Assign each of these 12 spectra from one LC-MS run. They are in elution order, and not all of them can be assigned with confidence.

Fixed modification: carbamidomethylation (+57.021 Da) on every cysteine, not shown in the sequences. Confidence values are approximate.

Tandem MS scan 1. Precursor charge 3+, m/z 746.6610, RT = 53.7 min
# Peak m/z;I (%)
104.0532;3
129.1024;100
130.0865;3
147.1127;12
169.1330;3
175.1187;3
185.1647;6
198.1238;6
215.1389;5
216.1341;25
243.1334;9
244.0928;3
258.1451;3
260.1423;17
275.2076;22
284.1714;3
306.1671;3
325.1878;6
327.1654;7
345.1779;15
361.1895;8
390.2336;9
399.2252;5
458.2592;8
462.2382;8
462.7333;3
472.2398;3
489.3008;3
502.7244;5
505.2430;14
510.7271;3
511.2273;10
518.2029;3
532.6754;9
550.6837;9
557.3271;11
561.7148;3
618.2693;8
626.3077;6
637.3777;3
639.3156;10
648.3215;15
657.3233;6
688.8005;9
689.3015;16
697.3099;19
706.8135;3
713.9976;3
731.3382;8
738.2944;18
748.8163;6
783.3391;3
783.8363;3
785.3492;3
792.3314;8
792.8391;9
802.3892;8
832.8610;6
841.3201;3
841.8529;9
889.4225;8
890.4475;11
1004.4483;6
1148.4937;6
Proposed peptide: SKELVSSSSSGSDSDS[Phospho]EVDKK, 0.90 or SKELVSSSSSGSDS[Phospho]DSEVDKK, 0.10
The peaks do not settle the modification site.
Error: +1.2 ppm | Share of listed intensity explained: 51% | Source protein: Activated RNA polymerase II transcriptional coactivator p15 (SUB1, P53999)
Fragment matches, taking the likeliest candidate: 147.1127 -> y1, 275.2076 -> y2, 390.2336 -> y3, 489.3008 -> y4, 785.3492 -> y6, 841.3201 -> y16²⁺, 216.1341 -> b2, 345.1779 -> b3, 458.2592 -> b4, 557.3271 -> b5, 129.1024 -> y1-H2O, 130.0865 -> y1-NH3, 802.3892 -> y7-H3PO4, 889.4225 -> y8-H3PO4, 1004.4483 -> y9-H3PO4, 502.7244 -> y9-H3PO4²⁺, 1148.4937 -> y11-H3PO4, 618.2693 -> y12-H3PO4²⁺, 748.8163 -> y15-H3PO4²⁺, 792.3314 -> y16-H3PO4²⁺, 198.1238 -> b2-H2O, 327.1654 -> b3-H2O, 713.9976 -> p-H3PO4³⁺, 472.2398 -> internal-EVDK, 792.8391 -> y16-H3PO4²⁺ isotope

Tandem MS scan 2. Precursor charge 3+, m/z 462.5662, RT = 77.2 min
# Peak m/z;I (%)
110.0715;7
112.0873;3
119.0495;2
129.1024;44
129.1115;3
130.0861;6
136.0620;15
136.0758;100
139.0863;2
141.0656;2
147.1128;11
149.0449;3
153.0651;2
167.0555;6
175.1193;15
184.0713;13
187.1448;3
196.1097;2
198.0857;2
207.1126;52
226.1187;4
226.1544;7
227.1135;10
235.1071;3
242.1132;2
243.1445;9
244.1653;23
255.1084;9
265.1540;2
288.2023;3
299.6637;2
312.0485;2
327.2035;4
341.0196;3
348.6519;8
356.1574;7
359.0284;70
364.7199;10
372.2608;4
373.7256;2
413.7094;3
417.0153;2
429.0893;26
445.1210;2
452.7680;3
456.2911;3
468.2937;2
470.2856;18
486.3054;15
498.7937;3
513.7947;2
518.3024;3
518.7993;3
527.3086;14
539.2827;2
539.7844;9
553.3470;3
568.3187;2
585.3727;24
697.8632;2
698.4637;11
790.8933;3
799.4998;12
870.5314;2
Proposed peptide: AYGGS[Phospho]ATIVNKPK, 0.99
Error: +1.1 ppm | Share of listed intensity explained: 56% | Source protein: Transmembrane and coiled-coil domain protein 3 (TMCC3, Q9ULS5)
Fragment matches: 147.1128 -> y1, 244.1653 -> y2, 372.2608 -> y3, 486.3054 -> y4, 585.3727 -> y5, 698.4637 -> y6, 799.4998 -> y7, 870.5314 -> y8, 235.1071 -> b2, 129.1024 -> y1-H2O, 130.0861 -> y1-NH3, 226.1544 -> y2-H2O, 468.2937 -> y4-H2O, 470.2856 -> y9-H3PO4²⁺, 498.7937 -> y10-H3PO4²⁺, 527.3086 -> y11-H3PO4²⁺, 207.1126 -> a2, 243.1445 -> internal-NK, 327.2035 -> internal-IVN, 136.0758 -> Y immonium

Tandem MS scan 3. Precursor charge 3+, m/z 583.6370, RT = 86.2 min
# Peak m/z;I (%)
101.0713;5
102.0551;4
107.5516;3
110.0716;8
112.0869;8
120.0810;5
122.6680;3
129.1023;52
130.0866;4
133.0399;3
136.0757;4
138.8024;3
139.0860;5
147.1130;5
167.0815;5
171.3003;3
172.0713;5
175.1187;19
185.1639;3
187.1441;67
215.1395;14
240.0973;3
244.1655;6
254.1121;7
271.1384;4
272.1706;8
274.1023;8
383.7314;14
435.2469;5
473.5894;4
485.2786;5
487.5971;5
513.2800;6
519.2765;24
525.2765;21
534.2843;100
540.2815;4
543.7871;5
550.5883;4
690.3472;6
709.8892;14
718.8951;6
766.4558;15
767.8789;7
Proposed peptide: TLTGDVKTS[Phospho]PPRTAPK, 0.70 or TLTGDVKT[Phospho]SPPRTAPK, 0.10 or TLT[Phospho]GDVKTSPPRTAPK, 0.05
The peaks do not settle the modification site.
Source protein: AKT-interacting protein (AKTIP, Q9H8T0)
Fragment matches, taking the likeliest candidate: 147.1130 -> y1, 244.1655 -> y2, 766.4558 -> y7, 383.7314 -> y7²⁺, 767.8789 -> y14²⁺, 215.1395 -> b2, 129.1023 -> y1-H2O, 130.0866 -> y1-NH3, 718.8951 -> y14-H3PO4²⁺, 187.1441 -> a2, 274.1023 -> internal-TGD, 112.0869 -> R-NH3 immonium

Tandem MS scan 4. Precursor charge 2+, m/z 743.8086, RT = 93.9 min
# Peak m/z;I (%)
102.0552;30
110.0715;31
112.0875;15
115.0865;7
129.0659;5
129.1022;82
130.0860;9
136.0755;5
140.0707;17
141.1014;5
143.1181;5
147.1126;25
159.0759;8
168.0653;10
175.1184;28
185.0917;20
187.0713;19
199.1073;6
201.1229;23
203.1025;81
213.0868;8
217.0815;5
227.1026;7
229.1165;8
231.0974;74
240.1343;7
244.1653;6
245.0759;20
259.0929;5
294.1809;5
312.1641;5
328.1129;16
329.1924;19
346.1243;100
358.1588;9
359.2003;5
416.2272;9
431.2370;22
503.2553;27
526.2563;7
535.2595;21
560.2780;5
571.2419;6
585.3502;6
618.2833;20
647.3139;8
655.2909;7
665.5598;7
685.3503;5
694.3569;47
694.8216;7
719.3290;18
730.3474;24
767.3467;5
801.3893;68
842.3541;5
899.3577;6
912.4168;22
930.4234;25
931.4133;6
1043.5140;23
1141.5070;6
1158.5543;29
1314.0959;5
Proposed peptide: TEDLEAT[Phospho]SEHFK, 0.90 or TEDLEATS[Phospho]EHFK, 0.05
The peaks do not settle the modification site.
Error: +0.1 ppm | Share of listed intensity explained: 64% | Source protein: Vesicle-associated membrane protein 8 (VAMP8, Q9BV40)
Fragment matches, taking the likeliest candidate: 147.1126 -> y1, 294.1809 -> y2, 431.2370 -> y3, 560.2780 -> y4, 647.3139 -> y5, 899.3577 -> y7, 1141.5070 -> y9, 571.2419 -> y9²⁺, 231.0974 -> b2, 346.1243 -> b3, 129.1022 -> y1-H2O, 130.0860 -> y1-NH3, 730.3474 -> y6-H3PO4, 801.3893 -> y7-H3PO4, 930.4234 -> y8-H3PO4, 1043.5140 -> y9-H3PO4, 1158.5543 -> y10-H3PO4, 213.0868 -> b2-H2O, 328.1129 -> b3-H2O, 203.1025 -> a2, 694.8216 -> p-H3PO4²⁺, 201.1229 -> internal-DL-CO, 217.0815 -> internal-SE, 229.1165 -> internal-DL, 245.0759 -> internal-ED, 358.1588 -> internal-EDL, 102.0552 -> E immonium, 110.0715 -> H immonium

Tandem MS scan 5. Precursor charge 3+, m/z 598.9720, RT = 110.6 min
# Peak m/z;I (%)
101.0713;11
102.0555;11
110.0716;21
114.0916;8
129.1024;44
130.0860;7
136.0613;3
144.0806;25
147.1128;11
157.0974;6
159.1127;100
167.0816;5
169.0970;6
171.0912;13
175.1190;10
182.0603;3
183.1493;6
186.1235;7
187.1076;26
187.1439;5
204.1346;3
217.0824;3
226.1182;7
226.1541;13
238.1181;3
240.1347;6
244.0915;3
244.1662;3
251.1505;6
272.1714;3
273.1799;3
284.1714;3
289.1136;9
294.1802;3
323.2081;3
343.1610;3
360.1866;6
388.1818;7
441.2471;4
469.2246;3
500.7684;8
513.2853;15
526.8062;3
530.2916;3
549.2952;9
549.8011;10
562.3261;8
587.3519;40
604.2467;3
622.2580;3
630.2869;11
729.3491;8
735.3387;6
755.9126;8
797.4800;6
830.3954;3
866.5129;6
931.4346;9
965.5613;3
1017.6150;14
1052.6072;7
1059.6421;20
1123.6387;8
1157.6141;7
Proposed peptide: SVSSNVASVS[Phospho]PIPAGSKK, 0.85 or SVSSNVAS[Phospho]VSPIPAGSKK, 0.05
The peaks do not settle the modification site.
Error: +1.0 ppm | Share of listed intensity explained: 48% | Source protein: Cytoplasmic dynein 1 light intermediate chain 1 (DYNC1LI1, Q9Y6G9)
Fragment matches, taking the likeliest candidate: 147.1128 -> y1, 587.3519 -> y6, 294.1802 -> y6²⁺, 187.1076 -> b2, 129.1024 -> y1-H2O, 130.0860 -> y1-NH3, 866.5129 -> y9-H3PO4, 1052.6072 -> y11-H3PO4, 526.8062 -> y11-H3PO4²⁺, 1123.6387 -> y12-H3PO4, 562.3261 -> y12-H3PO4²⁺, 755.9126 -> y16-H3PO4²⁺, 169.0970 -> b2-H2O, 343.1610 -> b4-H2O, 159.1127 -> a2, 226.1182 -> internal-PAG, 289.1136 -> internal-SSN, 388.1818 -> internal-VSSN, 441.2471 -> internal-PAGSK

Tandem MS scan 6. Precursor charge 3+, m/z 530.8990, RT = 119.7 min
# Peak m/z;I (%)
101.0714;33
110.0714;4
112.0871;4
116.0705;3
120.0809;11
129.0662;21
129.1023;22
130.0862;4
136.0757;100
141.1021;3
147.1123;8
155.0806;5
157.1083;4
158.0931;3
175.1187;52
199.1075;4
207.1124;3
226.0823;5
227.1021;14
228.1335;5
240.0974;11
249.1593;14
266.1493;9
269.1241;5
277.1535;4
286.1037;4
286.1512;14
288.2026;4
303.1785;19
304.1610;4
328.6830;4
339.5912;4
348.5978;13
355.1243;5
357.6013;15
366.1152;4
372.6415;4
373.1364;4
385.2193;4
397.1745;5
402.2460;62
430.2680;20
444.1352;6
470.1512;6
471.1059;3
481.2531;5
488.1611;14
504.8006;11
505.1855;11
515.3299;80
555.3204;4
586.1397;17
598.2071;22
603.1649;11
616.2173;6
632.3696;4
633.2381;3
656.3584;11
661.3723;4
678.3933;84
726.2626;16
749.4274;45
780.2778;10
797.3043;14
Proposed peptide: T[Phospho]SDSDQQAYLVQR, 0.45 or TS[Phospho]DSDQQAYLVQR, 0.35 or TSDS[Phospho]DQQAYLVQR, 0.20
The peaks do not settle the modification site.
Source protein: Optineurin (OPTN, Q96CV9)
Fragment matches, taking the likeliest candidate: 175.1187 -> y1, 303.1785 -> y2, 402.2460 -> y3, 515.3299 -> y4, 678.3933 -> y5, 749.4274 -> y6, 586.1397 -> b5, 157.1083 -> y1-H2O, 158.0931 -> y1-NH3, 286.1512 -> y2-NH3, 385.2193 -> y3-NH3, 661.3723 -> y5-NH3, 286.1037 -> b3-H3PO4, 373.1364 -> b4-H3PO4, 488.1611 -> b5-H3PO4, 616.2173 -> b6-H3PO4, 228.1335 -> internal-VQ, 249.1593 -> internal-YL-CO, 277.1535 -> internal-YL, 101.0714 -> Q immonium, 112.0871 -> R-NH3 immonium, 136.0757 -> Y immonium

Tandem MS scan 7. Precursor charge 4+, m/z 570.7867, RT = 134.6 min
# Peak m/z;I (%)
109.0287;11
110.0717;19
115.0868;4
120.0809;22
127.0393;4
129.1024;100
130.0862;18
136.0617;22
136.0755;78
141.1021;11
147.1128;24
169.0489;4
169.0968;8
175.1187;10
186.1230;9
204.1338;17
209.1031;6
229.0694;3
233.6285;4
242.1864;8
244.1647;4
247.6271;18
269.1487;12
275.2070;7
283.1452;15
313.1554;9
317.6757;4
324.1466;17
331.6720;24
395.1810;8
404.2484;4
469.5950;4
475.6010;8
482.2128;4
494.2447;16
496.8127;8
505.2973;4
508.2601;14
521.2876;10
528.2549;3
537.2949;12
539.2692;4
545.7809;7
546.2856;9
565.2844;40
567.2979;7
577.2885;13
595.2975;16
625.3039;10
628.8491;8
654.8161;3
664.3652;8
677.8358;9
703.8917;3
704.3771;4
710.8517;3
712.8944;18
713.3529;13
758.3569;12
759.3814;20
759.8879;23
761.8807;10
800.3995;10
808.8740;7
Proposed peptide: WHASLYPASGRSS[Phospho]PVESLKK, 0.40 or WHASLYPASGRSSPVES[Phospho]LKK, 0.25 or WHASLYPASGRS[Phospho]SPVESLKK, 0.15 or WHASLYPAS[Phospho]GRSSPVESLKK, 0.05
The peaks do not settle the modification site.
Source protein: Eukaryotic translation initiation factor 4E transporter (EIF4ENIF1, Q9NRA8)
Fragment matches, taking the likeliest candidate: 147.1128 -> y1, 275.2070 -> y2, 677.8358 -> y12²⁺, 713.3529 -> y13²⁺, 761.8807 -> y14²⁺, 508.2601 -> y14³⁺, 324.1466 -> b2, 395.1810 -> b3, 482.2128 -> b4, 595.2975 -> b5, 758.3569 -> b6, 129.1024 -> y1-H2O, 130.0862 -> y1-NH3, 628.8491 -> y12-H3PO4²⁺, 664.3652 -> y13-H3PO4²⁺, 712.8944 -> y14-H3PO4²⁺, 577.2885 -> b5-H2O, 567.2979 -> a5, 546.2856 -> p-H3PO4⁴⁺, 110.0717 -> H immonium, 136.0755 -> Y immonium

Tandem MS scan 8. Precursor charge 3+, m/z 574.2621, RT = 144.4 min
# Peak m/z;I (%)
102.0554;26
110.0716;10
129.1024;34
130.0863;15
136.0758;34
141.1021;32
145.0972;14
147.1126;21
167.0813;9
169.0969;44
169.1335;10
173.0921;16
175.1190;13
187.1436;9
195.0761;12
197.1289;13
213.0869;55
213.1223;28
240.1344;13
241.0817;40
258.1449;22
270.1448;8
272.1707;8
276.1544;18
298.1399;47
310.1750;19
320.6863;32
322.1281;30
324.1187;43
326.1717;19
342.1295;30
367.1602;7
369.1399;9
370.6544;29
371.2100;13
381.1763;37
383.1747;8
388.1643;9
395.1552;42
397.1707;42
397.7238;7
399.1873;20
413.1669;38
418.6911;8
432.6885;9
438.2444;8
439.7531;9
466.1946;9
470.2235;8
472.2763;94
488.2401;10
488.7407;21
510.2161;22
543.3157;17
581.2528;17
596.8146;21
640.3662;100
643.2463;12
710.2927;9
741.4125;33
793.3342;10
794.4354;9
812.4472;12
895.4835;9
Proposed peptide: [Acetyl]-S[Phospho]ETAPAETATPAPVEK, 0.55 or [Acetyl]-SET[Phospho]APAETATPAPVEK, 0.30 or [Acetyl]-SETAPAET[Phospho]ATPAPVEK, 0.10
The peaks do not settle the modification site.
Source protein: Histone H1.5 (H1-5, P16401)
Fragment matches, taking the likeliest candidate: 147.1126 -> y1, 276.1544 -> y2, 472.2763 -> y4, 543.3157 -> y5, 640.3662 -> y6, 320.6863 -> y6²⁺, 741.4125 -> y7, 371.2100 -> y7²⁺, 812.4472 -> y8, 129.1024 -> y1-H2O, 130.0863 -> y1-NH3, 258.1449 -> y2-H2O, 794.4354 -> y8-H2O, 397.7238 -> y8-H2O²⁺, 895.4835 -> y9-H2O, 596.8146 -> y12-H2O²⁺, 241.0817 -> b2-H3PO4, 342.1295 -> b3-H3PO4, 413.1669 -> b4-H3PO4, 510.2161 -> b5-H3PO4, 581.2528 -> b6-H3PO4, 710.2927 -> b7-H3PO4, 141.1021 -> internal-AP-CO, 145.0972 -> internal-TA-CO, 169.0969 -> internal-AP, 169.1335 -> internal-PV-CO, 173.0921 -> internal-TA, 197.1289 -> internal-PV, 240.1344 -> internal-APA, 270.1448 -> internal-TAP, 298.1399 -> internal-PAE, 326.1717 -> internal-PVE, 399.1873 -> internal-ETAP, 470.2235 -> internal-PAETA, 102.0554 -> E immonium

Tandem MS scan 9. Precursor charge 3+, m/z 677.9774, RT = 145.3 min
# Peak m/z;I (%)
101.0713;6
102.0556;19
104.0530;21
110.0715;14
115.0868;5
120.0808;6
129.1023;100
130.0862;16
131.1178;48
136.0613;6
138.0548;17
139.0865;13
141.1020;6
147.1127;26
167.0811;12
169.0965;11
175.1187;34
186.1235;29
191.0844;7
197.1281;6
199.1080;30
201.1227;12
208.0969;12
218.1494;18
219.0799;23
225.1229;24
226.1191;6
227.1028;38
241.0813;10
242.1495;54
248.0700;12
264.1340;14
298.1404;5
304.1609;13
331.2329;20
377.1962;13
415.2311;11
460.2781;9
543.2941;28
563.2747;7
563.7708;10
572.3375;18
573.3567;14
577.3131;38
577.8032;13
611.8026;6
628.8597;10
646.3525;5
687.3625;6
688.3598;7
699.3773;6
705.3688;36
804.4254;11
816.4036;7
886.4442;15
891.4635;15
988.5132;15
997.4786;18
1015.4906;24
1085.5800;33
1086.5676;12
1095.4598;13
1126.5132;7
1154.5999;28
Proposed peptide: MSM[Oxidation]TGAGKS[Phospho]PPSVQSLAMR, 0.95
Error: +5.7 ppm | Share of listed intensity explained: 29% | Source protein: Histone-lysine N-methyltransferase EHMT2 (EHMT2, Q96KQ7)
Fragment matches: 175.1187 -> y1, 377.1962 -> y3, 577.3131 -> y5, 705.3688 -> y6, 804.4254 -> y7, 891.4635 -> y8, 988.5132 -> y9, 1085.5800 -> y10, 543.2941 -> y10²⁺, 219.0799 -> b2, 687.3625 -> y6-H2O, 1154.5999 -> y11-H3PO4, 577.8032 -> y11-H3PO4²⁺, 191.0844 -> a2, 101.0713 -> Q immonium, 104.0530 -> M immonium

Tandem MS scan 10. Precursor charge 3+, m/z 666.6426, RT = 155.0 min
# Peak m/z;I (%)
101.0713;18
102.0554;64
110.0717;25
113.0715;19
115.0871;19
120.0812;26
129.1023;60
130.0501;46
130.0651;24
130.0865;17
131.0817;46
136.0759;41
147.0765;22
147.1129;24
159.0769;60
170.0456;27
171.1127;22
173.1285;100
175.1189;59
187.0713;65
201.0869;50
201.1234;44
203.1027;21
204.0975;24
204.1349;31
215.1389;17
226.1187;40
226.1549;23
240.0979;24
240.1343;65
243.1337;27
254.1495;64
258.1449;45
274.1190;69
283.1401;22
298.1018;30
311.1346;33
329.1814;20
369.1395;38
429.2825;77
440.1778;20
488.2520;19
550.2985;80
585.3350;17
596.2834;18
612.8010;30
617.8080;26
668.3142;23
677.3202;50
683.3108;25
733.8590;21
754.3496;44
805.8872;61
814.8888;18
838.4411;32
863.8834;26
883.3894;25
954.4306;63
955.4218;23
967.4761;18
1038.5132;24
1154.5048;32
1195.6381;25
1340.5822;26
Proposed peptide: ASLGSLEGEAEAEASS[Phospho]PKGK, 0.95
Error: +3.5 ppm | Share of listed intensity explained: 39% | Source protein: Neuroblast differentiation-associated protein AHNAK (AHNAK, Q09666)
Fragment matches: 147.1129 -> y1, 204.1349 -> y2, 429.2825 -> y4, 596.2834 -> y5, 683.3108 -> y6, 754.3496 -> y7, 883.3894 -> y8, 954.4306 -> y9, 1154.5048 -> y11, 1340.5822 -> y13, 863.8834 -> y17²⁺, 159.0769 -> b2, 329.1814 -> b4, 129.1023 -> y1-H2O, 130.0865 -> y1-NH3, 585.3350 -> y6-H3PO4, 814.8888 -> y17-H3PO4²⁺, 955.4218 -> y19-NH3²⁺, 254.1495 -> b3-H2O, 131.0817 -> a2, 240.1343 -> internal-SLG-H2O, 258.1449 -> internal-SLG, 102.0554 -> E immonium

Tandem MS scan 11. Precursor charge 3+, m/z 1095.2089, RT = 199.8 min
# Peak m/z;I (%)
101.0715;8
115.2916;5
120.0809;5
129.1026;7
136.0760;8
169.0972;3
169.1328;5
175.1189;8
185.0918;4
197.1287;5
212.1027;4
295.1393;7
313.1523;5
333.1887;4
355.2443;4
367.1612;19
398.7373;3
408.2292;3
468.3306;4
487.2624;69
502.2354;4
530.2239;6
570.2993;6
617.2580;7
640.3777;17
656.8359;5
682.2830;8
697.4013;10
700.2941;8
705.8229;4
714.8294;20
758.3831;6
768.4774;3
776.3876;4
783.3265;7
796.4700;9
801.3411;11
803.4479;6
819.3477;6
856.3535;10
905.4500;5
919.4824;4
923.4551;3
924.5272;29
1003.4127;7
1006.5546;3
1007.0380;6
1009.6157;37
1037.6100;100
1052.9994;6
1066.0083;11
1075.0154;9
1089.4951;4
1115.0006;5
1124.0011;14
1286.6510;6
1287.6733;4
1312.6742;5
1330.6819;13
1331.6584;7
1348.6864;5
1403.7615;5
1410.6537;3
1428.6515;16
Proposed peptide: RVVLGDGVQLPPGDYSTTPGGTLFSTT[Phospho]PGGTR, 0.85
Error: +3.9 ppm | Share of listed intensity explained: 74% | Source protein: Eukaryotic translation initiation factor 4E-binding protein 1 (EIF4EBP1, Q13541)
Fragment matches: 175.1189 -> y1, 333.1887 -> y3, 487.2624 -> y5, 856.3535 -> y8, 1428.6515 -> y14, 714.8294 -> y14²⁺, 1124.0011 -> y22²⁺, 355.2443 -> b3, 468.3306 -> b4, 640.3777 -> b6, 697.4013 -> b7, 796.4700 -> b8, 398.7373 -> b8²⁺, 924.5272 -> b9, 1037.6100 -> b10, 1403.7615 -> b14, 570.2993 -> y6-H3PO4, 758.3831 -> y8-H3PO4, 905.4500 -> y9-H3PO4, 1330.6819 -> y14-H3PO4, 1410.6537 -> y14-H2O, 705.8229 -> y14-H2O²⁺, 1075.0154 -> y22-H3PO4²⁺, 1115.0006 -> y22-H2O²⁺, 120.0809 -> b2-NH3²⁺, 919.4824 -> b18-H2O²⁺, 768.4774 -> a8, 1009.6157 -> a10, 212.1027 -> internal-PGG, 313.1523 -> internal-TPGG, 367.1612 -> internal-PPGD, 530.2239 -> internal-PPGDY, 617.2580 -> internal-PPGDYS, 101.0715 -> Q immonium, 136.0760 -> Y immonium

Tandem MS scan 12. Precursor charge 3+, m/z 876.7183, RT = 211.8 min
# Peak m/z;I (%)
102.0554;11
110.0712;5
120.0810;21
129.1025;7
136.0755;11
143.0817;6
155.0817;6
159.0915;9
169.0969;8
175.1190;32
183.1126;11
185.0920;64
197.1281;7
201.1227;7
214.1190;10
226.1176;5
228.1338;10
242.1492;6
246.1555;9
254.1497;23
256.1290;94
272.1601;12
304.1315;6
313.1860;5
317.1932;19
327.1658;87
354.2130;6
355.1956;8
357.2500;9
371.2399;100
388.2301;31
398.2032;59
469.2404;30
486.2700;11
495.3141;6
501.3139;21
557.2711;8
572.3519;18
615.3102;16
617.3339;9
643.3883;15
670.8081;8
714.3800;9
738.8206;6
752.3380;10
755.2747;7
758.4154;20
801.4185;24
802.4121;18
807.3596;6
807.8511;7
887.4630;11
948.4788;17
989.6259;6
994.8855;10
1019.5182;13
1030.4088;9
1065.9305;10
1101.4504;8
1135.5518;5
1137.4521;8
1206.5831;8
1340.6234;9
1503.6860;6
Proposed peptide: LSAITMALQYGS[Phospho]ES[Phospho]EEDAALAAAR, 0.75 or LSAITMALQY[Phospho]GSES[Phospho]EEDAALAAAR, 0.10 or LSAITMALQY[Phospho]GS[Phospho]ESEEDAALAAAR, 0.05
The peaks do not settle the modification site.
Source protein: Protein polybromo-1 (PBRM1, Q86U86)
Fragment matches, taking the likeliest candidate: 175.1190 -> y1, 246.1555 -> y2, 317.1932 -> y3, 388.2301 -> y4, 501.3139 -> y5, 572.3519 -> y6, 643.3883 -> y7, 758.4154 -> y8, 887.4630 -> y9, 201.1227 -> b2, 272.1601 -> b3, 617.3339 -> b6, 183.1126 -> b2-H2O, 254.1497 -> b3-H2O, 214.1190 -> internal-AAA, 304.1315 -> internal-TMA, 313.1860 -> internal-ALQ, 102.0554 -> E immonium, 136.0755 -> Y immonium

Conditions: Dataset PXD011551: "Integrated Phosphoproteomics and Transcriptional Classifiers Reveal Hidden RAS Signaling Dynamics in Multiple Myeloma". The biological material was derived from Homo sapiens. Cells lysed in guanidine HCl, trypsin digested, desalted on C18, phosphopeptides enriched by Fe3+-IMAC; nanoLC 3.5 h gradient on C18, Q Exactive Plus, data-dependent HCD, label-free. Digestion enzyme: trypsin. Mass spectrometer: Q Exactive Plus. Fragmentation method: HCD.